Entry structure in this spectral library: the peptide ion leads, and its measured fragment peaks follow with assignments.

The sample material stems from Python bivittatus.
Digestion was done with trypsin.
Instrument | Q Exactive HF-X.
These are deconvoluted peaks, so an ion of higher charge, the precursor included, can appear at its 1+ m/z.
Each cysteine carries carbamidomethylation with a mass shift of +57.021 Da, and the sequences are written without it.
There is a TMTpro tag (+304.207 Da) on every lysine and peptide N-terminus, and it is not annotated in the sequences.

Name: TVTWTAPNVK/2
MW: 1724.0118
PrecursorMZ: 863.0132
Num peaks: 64
179.170 3
212.103 5 internal PN
226.119 4
230.170 23
232.177 4
233.180 12
297.156 6
305.214 17 intact tag
311.171 3 internal PNV
323.225 3
362.236 5
376.252 5
378.267 4 a1
388.251 4
388.288 6
406.262 35 b1
420.241 3
447.289 6
451.320 52 y1
477.336 6 a2
487.320 6 b2-18
505.331 27 b2
522.358 6
550.389 15 y2
562.352 4
578.383 3 a3
588.368 7 b3-18
595.360 4
600.349 3
601.348 4
603.357 5
606.379 31 b3
664.432 5 y3
671.384 3
675.399 3
689.379 5
744.457 3 y4-17
761.484 100 y4
764.463 10 a4
774.447 7 b4-18
792.458 17 b4
832.521 26 y5
845.492 3
849.474 5
854.505 4 prec-17(2+)
875.495 11 b5-18
885.500 9
893.505 27 b5
920.517 5
933.569 16 y6
936.549 3 a6
946.532 16 b6-18
964.542 29 b6
1119.651 8 y7
1175.636 6 b8
1220.696 7 y8
1274.706 7 b9
1495.858 3
1546.866 4
1551.883 6
1563.881 26
1568.898 40
1680.994 3
1725.017 80 prec
Match probability: 0.99

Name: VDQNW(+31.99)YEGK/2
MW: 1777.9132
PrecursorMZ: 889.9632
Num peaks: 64
110.072 8
136.076 9 immonium Y
173.150 9
175.119 10
230.170 74
232.177 15
233.180 34
276.216 29
305.214 75 intact tag
323.225 16
348.256 10
376.288 52 a1
388.251 8
388.288 24
404.283 70 b1
451.320 76 y1
508.342 70 y2
517.295 14
519.310 100 b2
548.371 7
562.352 27
564.404 17
619.374 15 a3
637.384 40 y3
647.369 38 b3
733.415 23 a4
759.435 7
761.411 36 b4
762.402 9
778.433 22
800.448 92 y4
825.499 7
826.424 15
828.416 16
856.995 32
857.486 18
857.994 48
919.494 9
935.479 7
945.464 11
951.473 7
953.500 17
979.482 9 b5
1001.485 21 y5-17
1132.555 10 y6
1142.545 9 b6
1149.568 11
1242.589 12
1260.616 9 y7
1262.647 8
1271.584 19 b7
1375.643 11 y8
1474.697 7
1552.815 16
1554.842 11
1555.827 54
1600.768 16
1605.783 31
1617.777 46
1622.796 92
1625.775 7
1695.949 8
1742.888 10
1760.905 39
Match probability: 0.90

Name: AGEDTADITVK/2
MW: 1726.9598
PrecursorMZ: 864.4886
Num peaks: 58
173.150 1
179.170 1
230.170 15
232.177 3
233.180 6
305.214 10 intact tag
323.225 2
348.256 4 a1
376.252 13 b1
388.288 3
420.241 17
433.273 3 b2
451.320 38 y1
534.321 1 a3
550.389 14 y2
562.316 6 b3
606.306 3
621.426 4
651.436 17 y3
677.343 18 b4
751.472 1
764.520 15 y4
778.391 5 b5
821.434 1 a6
848.432 1
849.429 7 b6
879.551 5 y5
950.585 3 y6
964.454 33 b7
978.479 2
1009.552 2
1049.544 2 a8
1051.632 9 y7
1077.538 14 b8
1106.516 3
1117.508 1
1122.636 1
1134.564 2
1150.579 2
1160.575 6 b9-18
1166.660 3 y8
1177.555 1
1178.584 11 b9
1233.628 1
1259.644 6 b10-18
1277.647 8 b10
1308.705 7
1352.725 5 y10
1423.752 4
1495.787 2
1498.800 4
1549.810 3
1553.823 8
1566.823 28
1571.840 51
1683.942 2
1709.953 6
1727.961 100 prec
Match probability: 0.99

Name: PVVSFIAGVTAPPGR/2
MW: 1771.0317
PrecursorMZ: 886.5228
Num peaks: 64
110.072 13
120.081 13 immonium F
136.076 8
175.119 15 y1
227.103 2
230.170 14
232.177 4
233.180 6
288.203 21
305.214 17 intact tag
323.225 17
366.214 3
388.288 5
404.284 2
406.262 3
409.220 8 y4-17
418.299 4
426.246 15 y4
451.320 15
473.341 5 a2
497.283 3 y5
501.336 15 b2
548.374 3
580.362 4
598.331 2 y6
600.405 11 b3
687.437 5 b4
693.233 3
711.244 4
729.256 2
754.420 5 y8
771.428 2
777.433 2
825.459 7 y9
834.501 2 b5
835.509 3
854.984 3
939.550 3
940.493 3
947.591 2 b6
948.592 3
1011.535 4
1018.627 3 b7
1075.647 3 b8
1085.615 4 y11
1125.506 2
1156.600 3
1173.645 20
1175.717 2
1272.715 12
1329.796 2
1371.778 3
1468.835 9
1540.866 5
1543.875 6
1594.883 4
1598.903 2
1611.902 40
1612.752 8
1616.767 15
1616.918 79
1755.027 2
1772.894 16
1773.042 100
Match probability: 0.99